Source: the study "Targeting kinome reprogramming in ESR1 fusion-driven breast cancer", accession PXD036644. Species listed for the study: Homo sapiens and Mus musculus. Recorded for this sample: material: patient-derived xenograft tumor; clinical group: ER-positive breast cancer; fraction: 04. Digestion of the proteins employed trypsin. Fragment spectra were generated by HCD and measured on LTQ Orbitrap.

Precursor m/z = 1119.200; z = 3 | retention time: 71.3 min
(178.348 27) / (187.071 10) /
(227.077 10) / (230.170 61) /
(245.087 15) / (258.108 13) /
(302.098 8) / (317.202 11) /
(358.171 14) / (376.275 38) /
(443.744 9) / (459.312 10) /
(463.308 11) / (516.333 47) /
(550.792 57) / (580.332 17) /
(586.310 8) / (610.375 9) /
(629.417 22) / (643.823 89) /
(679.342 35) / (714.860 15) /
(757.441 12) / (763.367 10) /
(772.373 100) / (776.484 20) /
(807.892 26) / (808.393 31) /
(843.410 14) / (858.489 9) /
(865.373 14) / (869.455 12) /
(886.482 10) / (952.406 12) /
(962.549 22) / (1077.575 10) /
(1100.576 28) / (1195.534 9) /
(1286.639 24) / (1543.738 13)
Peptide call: (tmt)-LREEEVDADAADAAAAEEEDGEFLGM(ox)K(tmt), 90%
Mods: a TMT 6/10/11-plex tag on the N-terminus, oxidation on M26 and a TMT 6/10/11-plex tag on K27
Calculated monoisotopic mass: 3354.5815 Da
Matched intensity: 86%
Bonds covered: 12 of 26
Source protein: Protein YIPF3 (YIPF3, Q9GZM5)
Protein positions: 57-83
Order not shown by the fragments: L1-E4, V6-D7, A15-L24, G25-M26
Peak labels:
(178.348 27) "none" / (187.071 10) "internal DA" /
(227.077 10) "none" / (230.170 61) "tag ion" /
(245.087 15) "none" / (258.108 13) "internal ADA" /
(302.098 8) "internal DAD" / (317.202 11) "none" /
(358.171 14) "none" / (376.275 38) "y1" /
(443.744 9) "b5++" / (459.312 10) "y2-CH4SO" /
(463.308 11) "none" / (516.333 47) "y3-CH4SO" /
(550.792 57) "b7++" / (580.332 17) "y3" /
(586.310 8) "b8++" / (610.375 9) "none" /
(629.417 22) "y4-CH4SO" / (643.823 89) "b9++" /
(679.342 35) "b10++" / (714.860 15) "b11++" /
(757.441 12) "b4" / (763.367 10) "b12-H2O++" /
(772.373 100) "b12++" / (776.484 20) "y5-CH4SO" /
(807.892 26) "b13++" / (808.393 31) "b13++ isotope" /
(843.410 14) "b14++" / (858.489 9) "a5" /
(865.373 14) "none" / (869.455 12) "b5-NH3" /
(886.482 10) "b5" / (952.406 12) "none" /
(962.549 22) "y7-CH4SO" / (1077.575 10) "y8-CH4SO" /
(1100.576 28) "b7" / (1195.534 9) "none" /
(1286.639 24) "b9" / (1543.738 13) "b12"